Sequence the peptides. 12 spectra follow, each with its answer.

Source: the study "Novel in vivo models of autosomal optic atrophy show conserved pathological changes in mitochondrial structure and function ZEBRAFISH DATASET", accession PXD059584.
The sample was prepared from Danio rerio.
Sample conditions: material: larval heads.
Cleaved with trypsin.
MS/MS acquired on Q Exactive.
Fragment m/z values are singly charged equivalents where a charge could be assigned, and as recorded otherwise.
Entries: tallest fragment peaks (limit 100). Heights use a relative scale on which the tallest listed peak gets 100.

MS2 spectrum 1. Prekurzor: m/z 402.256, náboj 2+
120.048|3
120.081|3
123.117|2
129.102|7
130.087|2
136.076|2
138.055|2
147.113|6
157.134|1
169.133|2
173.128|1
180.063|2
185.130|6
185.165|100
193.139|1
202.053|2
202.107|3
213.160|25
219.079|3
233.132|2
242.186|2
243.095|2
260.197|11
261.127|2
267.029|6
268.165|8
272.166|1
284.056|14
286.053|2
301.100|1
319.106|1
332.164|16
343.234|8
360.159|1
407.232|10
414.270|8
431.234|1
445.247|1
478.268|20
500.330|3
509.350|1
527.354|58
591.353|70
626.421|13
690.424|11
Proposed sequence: LVLAM[Oxidation]LK (firm)
Molecular formula: C37H70N8O9S
Calculated mass: 802.4986 Da
Explained intensity: 86%
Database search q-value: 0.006
Measured neutral mass: 802.497 Da
Residues whose order the peaks leave open: none
Ions assigned: {"147.113": "y1", "260.197": "y2", "407.232": "y3", "478.268": "y4", "591.353": "y5", "690.424": "y6", "213.160": "b2", "129.102": "y1-H2O", "130.087": "y1-NH3", "242.186": "y2-H2O", "343.234": "y3-CH4SO", "414.270": "y4-CH4SO", "527.354": "y5-CH4SO", "626.421": "y6-CH4SO", "185.165": "a2", "157.134": "int LA-CO", "185.130": "int LA", "219.079": "int AM[Oxidation]", "233.132": "int M[Oxidation]L-CO", "261.127": "int M[Oxidation]L", "332.164": "int LAM[Oxidation]", "431.234": "int VLAM[Oxidation]", "445.247": "int LAM[Oxidation]L"}

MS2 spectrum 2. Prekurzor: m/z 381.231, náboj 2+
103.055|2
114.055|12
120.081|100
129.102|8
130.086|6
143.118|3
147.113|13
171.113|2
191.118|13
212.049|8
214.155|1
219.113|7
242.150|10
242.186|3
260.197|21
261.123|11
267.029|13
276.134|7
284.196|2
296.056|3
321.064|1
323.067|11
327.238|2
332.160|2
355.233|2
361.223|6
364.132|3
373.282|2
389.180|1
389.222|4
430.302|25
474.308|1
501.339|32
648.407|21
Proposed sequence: [Acetyl]-AFAGILK (firm)
Molecular formula: C37H60N8O9
Calculated mass: 760.4483 Da
Explained intensity: 85%
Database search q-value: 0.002
Measured neutral mass: 760.447 Da
Residues whose order the peaks leave open: none
Ions assigned: {"147.113": "y1", "260.197": "y2", "373.282": "y3", "430.302": "y4", "501.339": "y5", "648.407": "y6", "114.055": "b1", "261.123": "b2", "332.160": "b3", "389.180": "b4", "129.102": "y1-H2O", "130.086": "y1-NH3", "242.186": "y2-H2O", "143.118": "int GI-CO", "171.113": "int GI", "191.118": "int FA-CO", "219.113": "int FA", "242.150": "int AGI", "276.134": "int FAG", "284.196": "int GIL", "355.233": "int AGIL", "120.081": "imm F"}

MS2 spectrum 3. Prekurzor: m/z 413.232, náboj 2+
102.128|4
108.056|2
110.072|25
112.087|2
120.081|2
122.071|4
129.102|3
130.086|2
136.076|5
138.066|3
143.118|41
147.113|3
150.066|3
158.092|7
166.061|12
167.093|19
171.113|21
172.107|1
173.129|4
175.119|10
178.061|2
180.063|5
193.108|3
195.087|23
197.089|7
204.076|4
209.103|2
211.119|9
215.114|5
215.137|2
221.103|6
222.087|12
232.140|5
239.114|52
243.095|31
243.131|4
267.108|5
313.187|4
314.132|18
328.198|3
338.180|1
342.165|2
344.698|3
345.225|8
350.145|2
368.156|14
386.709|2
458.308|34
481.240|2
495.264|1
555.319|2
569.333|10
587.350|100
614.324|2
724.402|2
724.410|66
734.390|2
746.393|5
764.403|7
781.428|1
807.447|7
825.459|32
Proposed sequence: THELLGR (firm)
Molecular formula: C35H60N12O11
Calculated mass: 824.4505 Da
Explained intensity: 67%
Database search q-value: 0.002
Protein: Sodium/potassium-transporting ATPase subunit beta (atp1b2a, A0A8M9PKU7)
Measured neutral mass: 824.449 Da
Residues whose order the peaks leave open: none
Ions assigned: {"175.119": "y1", "232.140": "y2", "345.225": "y3", "458.308": "y4", "587.350": "y5", "724.410": "y6", "239.114": "b2", "368.156": "b3", "481.240": "b4", "158.092": "y1-NH3", "215.114": "y2-NH3", "328.198": "y3-NH3", "221.103": "b2-H2O", "350.145": "b3-H2O", "211.119": "a2", "825.459": "precursor", "143.118": "int LG-CO", "171.113": "int LG", "215.137": "int EL-CO", "243.131": "int EL", "267.108": "int HE", "110.072": "imm H", "112.087": "imm R-NH3"}

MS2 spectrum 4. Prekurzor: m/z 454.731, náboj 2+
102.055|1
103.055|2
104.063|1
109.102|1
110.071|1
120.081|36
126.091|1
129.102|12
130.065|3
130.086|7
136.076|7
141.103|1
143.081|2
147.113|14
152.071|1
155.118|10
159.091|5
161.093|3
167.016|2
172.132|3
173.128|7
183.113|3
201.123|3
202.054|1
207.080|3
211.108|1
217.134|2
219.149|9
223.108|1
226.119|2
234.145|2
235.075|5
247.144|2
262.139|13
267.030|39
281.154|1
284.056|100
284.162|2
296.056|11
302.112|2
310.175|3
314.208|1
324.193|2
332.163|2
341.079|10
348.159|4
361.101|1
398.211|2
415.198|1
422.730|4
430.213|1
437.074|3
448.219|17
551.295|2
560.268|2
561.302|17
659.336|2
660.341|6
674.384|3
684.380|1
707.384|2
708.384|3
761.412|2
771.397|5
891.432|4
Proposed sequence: M[Oxidation]SIIWDK (firm)
Molecular formula: C41H65N9O12S
Calculated mass: 907.4473 Da
Explained intensity: 27%
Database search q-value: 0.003
Measured neutral mass: 907.447 Da
Residues whose order the peaks leave open: none
Ions assigned: {"147.113": "y1", "262.139": "y2", "448.219": "y3", "561.302": "y4", "281.154": "y4 2+", "674.384": "y5", "761.412": "y6", "235.075": "b2", "348.159": "b3", "129.102": "y1-H2O", "130.086": "y1-NH3", "430.213": "y3-H2O", "284.162": "b3-CH4SO", "207.080": "a2", "422.730": "precursor-CH4SO 2+", "314.208": "int SII", "415.198": "int IWD", "159.091": "imm W"}

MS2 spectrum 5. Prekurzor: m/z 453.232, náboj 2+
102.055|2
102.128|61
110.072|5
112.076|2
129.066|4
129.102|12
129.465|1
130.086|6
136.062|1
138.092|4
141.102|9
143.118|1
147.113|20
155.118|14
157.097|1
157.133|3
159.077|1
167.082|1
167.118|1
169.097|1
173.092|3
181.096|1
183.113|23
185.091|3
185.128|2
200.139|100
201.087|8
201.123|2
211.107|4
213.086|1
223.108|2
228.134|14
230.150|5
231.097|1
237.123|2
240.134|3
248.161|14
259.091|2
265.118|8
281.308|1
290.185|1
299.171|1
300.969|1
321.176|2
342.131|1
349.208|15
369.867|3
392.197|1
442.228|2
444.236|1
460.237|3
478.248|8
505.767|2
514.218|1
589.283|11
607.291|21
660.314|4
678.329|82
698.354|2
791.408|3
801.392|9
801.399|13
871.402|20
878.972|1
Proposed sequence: NLAEETTK (firm)
Molecular formula: C37H64N10O16
Calculated mass: 904.4502 Da
Explained intensity: 62%
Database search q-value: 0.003
Protein: ATP synthase-coupling factor 6, mitochondrial (atp5pf, Q6NYF7)
Measured neutral mass: 904.449 Da
Residues whose order the peaks leave open: none
Ions assigned: {"147.113": "y1", "248.161": "y2", "349.208": "y3", "478.248": "y4", "607.291": "y5", "678.329": "y6", "791.408": "y7", "228.134": "b2", "299.171": "b3", "129.102": "y1-H2O", "130.086": "y1-NH3", "230.150": "y2-H2O", "460.237": "y4-H2O", "589.283": "y5-H2O", "660.314": "y6-H2O", "211.107": "b2-NH3", "200.139": "a2", "157.133": "int LA-CO", "173.092": "int AE-CO", "185.128": "int LA", "201.087": "int AE", "213.086": "int ET-H2O", "231.097": "int ET", "259.091": "int EE", "102.055": "imm E"}

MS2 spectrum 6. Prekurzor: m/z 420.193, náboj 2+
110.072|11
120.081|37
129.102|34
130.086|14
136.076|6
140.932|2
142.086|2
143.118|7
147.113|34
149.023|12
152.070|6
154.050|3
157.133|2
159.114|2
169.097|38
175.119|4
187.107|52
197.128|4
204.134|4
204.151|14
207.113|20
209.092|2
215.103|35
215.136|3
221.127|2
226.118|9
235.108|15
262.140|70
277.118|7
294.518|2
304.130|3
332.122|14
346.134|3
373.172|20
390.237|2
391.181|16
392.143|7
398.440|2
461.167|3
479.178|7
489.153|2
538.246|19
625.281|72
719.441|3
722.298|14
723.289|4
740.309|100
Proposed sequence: VDSFEDK (firm)
Molecular formula: C36H54N8O15
Calculated mass: 838.3709 Da
Explained intensity: 77%
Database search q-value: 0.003
Measured neutral mass: 838.371 Da
Residues whose order the peaks leave open: none
Ions assigned: {"147.113": "y1", "262.140": "y2", "391.181": "y3", "538.246": "y4", "625.281": "y5", "740.309": "y6", "215.103": "b2", "129.102": "y1-H2O", "130.086": "y1-NH3", "373.172": "y3-H2O", "722.298": "y6-H2O", "187.107": "a2", "207.113": "int SF-CO", "235.108": "int SF", "277.118": "int FE", "392.143": "int FED", "479.178": "int DSFE", "120.081": "imm F"}

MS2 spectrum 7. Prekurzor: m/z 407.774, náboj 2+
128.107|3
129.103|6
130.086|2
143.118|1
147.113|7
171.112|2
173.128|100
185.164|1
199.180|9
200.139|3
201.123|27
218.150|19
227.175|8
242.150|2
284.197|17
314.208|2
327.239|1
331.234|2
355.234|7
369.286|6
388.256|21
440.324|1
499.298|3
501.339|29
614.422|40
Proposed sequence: SLILGIAK (firm)
Molecular formula: C38H71N9O10
Calculated mass: 813.5324 Da
Explained intensity: 95%
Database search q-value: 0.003
Protein: Troponin I type 2B (skeletal, fast), Tandem duplicate 2 (tnni2b.2, Q6DHP2)
Measured neutral mass: 813.533 Da
Residues whose order the peaks leave open: S1-L2
Ions assigned: {"147.113": "y1", "218.150": "y2", "331.234": "y3", "388.256": "y4", "501.339": "y5", "614.422": "y6", "201.123": "b2", "314.208": "b3", "129.103": "y1-H2O", "130.086": "y1-NH3", "200.139": "y2-H2O", "173.128": "a2", "143.118": "int LG-CO", "171.112": "int LG", "199.180": "int LI-CO", "227.175": "int LI", "242.150": "int GIA", "284.197": "int ILG", "355.234": "int LGIA"}

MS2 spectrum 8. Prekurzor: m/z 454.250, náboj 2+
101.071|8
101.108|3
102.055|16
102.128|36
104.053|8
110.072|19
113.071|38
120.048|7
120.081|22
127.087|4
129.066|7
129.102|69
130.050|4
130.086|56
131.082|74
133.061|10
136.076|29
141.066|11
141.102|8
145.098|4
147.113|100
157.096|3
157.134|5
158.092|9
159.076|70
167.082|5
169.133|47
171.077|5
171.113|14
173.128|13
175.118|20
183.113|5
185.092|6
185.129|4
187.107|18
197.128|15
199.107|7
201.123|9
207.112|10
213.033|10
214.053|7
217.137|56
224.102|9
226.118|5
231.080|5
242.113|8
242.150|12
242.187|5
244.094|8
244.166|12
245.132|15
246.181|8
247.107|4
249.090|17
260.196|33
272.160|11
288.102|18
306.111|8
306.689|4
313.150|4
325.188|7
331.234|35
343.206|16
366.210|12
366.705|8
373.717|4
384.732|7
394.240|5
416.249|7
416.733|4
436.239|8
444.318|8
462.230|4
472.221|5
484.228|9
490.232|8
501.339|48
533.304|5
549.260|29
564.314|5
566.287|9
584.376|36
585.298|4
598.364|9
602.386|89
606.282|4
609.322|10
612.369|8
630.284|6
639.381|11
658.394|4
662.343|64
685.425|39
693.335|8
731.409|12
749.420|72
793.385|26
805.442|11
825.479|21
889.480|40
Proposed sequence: GTM[Oxidation]TGLALK (firm)
Molecular formula: C38H70N10O13S
Calculated mass: 906.4845 Da
Explained intensity: 48%
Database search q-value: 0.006
Protein: Matrilin-4 isoform X1 (matn4, A0AC58JRA4)
Measured neutral mass: 906.485 Da
Residues whose order the peaks leave open: G1-T2
Ions assigned: {"147.113": "y1", "260.196": "y2", "331.234": "y3", "444.318": "y4", "501.339": "y5", "602.386": "y6", "749.420": "y7", "159.076": "b2", "306.111": "b3", "129.102": "y1-H2O", "130.086": "y1-NH3", "242.187": "y2-H2O", "584.376": "y6-H2O", "685.425": "y7-CH4SO", "731.409": "y7-H2O", "366.210": "y7-H2O 2+", "366.705": "y7-NH3 2+", "416.733": "y8-H2O 2+", "141.066": "b2-H2O", "242.113": "b3-CH4SO", "288.102": "b3-H2O", "131.082": "a2", "242.150": "int GLA", "272.160": "int TGL", "101.108": "imm K", "104.053": "imm M"}

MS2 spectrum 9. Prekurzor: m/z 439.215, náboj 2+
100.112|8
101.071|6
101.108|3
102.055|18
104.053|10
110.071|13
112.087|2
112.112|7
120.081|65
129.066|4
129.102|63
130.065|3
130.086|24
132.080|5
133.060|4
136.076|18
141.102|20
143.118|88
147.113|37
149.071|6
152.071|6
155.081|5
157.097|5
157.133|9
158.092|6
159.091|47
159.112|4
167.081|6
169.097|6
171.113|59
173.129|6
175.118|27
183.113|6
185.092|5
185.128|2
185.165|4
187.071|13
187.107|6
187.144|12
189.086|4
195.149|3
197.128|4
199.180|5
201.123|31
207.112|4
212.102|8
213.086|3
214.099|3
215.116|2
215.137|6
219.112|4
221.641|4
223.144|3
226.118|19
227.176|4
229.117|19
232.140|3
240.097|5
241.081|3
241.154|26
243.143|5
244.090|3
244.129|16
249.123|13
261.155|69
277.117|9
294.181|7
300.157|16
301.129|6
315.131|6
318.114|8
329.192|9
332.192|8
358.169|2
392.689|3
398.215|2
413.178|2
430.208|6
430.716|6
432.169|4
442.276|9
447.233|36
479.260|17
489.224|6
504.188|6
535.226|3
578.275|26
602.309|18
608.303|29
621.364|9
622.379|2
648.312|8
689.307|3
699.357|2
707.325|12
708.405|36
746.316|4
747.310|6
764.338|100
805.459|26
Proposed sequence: LGEMWNK (firm)
Molecular formula: C39H60N10O11S
Calculated mass: 876.4164 Da
Explained intensity: 49%
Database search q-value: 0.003
Protein: High mobility group box 1a (hmgb1a, Q6NX86)
Measured neutral mass: 876.415 Da
Residues whose order the peaks leave open: none
Ions assigned: {"147.113": "y1", "261.155": "y2", "447.233": "y3", "578.275": "y4", "764.338": "y6", "171.113": "b2", "300.157": "b3", "129.102": "y1-H2O", "130.086": "y1-NH3", "243.143": "y2-H2O", "244.129": "y2-NH3", "689.307": "y5-H2O", "747.310": "y6-NH3", "143.118": "a2", "430.208": "precursor-H2O 2+", "187.071": "int GE", "301.129": "int WN", "318.114": "int GEM", "432.169": "int MWN", "504.188": "int GEMW", "101.108": "imm K", "102.055": "imm E", "104.053": "imm M", "159.091": "imm W"}

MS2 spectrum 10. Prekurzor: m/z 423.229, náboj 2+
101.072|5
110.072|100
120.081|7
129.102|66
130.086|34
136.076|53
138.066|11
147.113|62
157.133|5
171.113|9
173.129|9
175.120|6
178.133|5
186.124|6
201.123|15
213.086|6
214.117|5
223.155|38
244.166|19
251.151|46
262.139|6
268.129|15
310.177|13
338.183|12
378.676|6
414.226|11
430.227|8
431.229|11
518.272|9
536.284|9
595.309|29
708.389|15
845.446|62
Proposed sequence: HLSPTYK (good)
Molecular formula: C39H60N10O11
Calculated mass: 844.4443 Da
Explained intensity: 73%
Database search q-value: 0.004
Protein: Glycine amidinotransferase, mitochondrial (gatm, Q6PH19)
Measured neutral mass: 844.443 Da
Residues whose order the peaks leave open: P4-T5
Ions assigned: {"147.113": "y1", "310.177": "y2", "595.309": "y5", "708.389": "y6", "251.151": "b2", "338.183": "b3", "536.284": "b5", "129.102": "y1-H2O", "130.086": "y1-NH3", "518.272": "b5-H2O", "223.155": "a2", "414.226": "precursor-H2O 2+", "173.129": "int LS-CO", "201.123": "int LS", "110.072": "imm H", "136.076": "imm Y"}

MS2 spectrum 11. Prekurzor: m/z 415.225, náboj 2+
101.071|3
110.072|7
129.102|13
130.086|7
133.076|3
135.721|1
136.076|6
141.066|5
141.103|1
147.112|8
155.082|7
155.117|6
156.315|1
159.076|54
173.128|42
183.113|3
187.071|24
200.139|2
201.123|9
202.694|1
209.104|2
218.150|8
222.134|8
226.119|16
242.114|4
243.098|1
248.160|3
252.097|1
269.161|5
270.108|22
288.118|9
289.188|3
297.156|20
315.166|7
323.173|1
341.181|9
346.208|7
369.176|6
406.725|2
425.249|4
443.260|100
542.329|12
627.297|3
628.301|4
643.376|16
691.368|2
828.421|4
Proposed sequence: DATVPGAAK (firm)
Molecular formula: C35H60N10O13
Calculated mass: 828.4341 Da
Explained intensity: 73%
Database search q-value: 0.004
Protein: SERPINE1 mRNA-binding protein 1 isoform X1 (serbp1a, F1Q5Q3)
Measured neutral mass: 828.435 Da
Residues whose order the peaks leave open: D1-A2
Ions assigned: {"147.112": "y1", "218.150": "y2", "289.188": "y3", "346.208": "y4", "443.260": "y5", "222.134": "y5 2+", "542.329": "y6", "643.376": "y7", "187.071": "b2", "288.118": "b3", "129.102": "y1-H2O", "130.086": "y1-NH3", "200.139": "y2-H2O", "201.123": "y2-NH3", "270.108": "b3-H2O", "369.176": "b4-H2O", "159.076": "a2", "155.082": "int PG", "226.119": "int PGA", "297.156": "int PGAA"}

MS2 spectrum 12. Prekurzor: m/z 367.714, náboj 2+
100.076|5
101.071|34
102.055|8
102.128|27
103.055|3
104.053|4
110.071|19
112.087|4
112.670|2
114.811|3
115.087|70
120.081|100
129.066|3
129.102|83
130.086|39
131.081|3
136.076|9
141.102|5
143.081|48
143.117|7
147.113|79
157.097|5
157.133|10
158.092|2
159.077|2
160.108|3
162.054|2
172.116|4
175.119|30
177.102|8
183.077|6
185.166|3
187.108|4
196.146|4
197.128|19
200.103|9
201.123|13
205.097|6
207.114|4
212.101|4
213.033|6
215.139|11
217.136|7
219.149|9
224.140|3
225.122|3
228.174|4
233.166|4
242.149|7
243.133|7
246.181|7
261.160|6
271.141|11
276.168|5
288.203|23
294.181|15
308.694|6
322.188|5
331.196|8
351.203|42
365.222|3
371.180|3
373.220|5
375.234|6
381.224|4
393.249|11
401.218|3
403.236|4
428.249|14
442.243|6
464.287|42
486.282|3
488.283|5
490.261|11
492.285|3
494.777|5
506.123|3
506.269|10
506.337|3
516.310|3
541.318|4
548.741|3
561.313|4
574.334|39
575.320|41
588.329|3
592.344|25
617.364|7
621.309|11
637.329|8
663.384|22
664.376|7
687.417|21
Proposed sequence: AAQLGFK (good)
Molecular formula: C34H55N9O9
Calculated mass: 733.4123 Da
Explained intensity: 56%
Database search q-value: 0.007
Protein: Dihydrolipoyl dehydrogenase (dldh, Q803L1)
Measured neutral mass: 733.413 Da
Residues whose order the peaks leave open: none
Ions assigned: {"147.113": "y1", "294.181": "y2", "351.203": "y3", "464.287": "y4", "592.344": "y5", "663.384": "y6", "143.081": "b2", "271.141": "b3", "129.102": "y1-H2O", "130.086": "y1-NH3", "575.320": "y5-NH3", "115.087": "a2", "177.102": "int GF-CO", "200.103": "int AQ", "205.097": "int GF", "242.149": "int QL", "101.071": "imm Q", "120.081": "imm F"}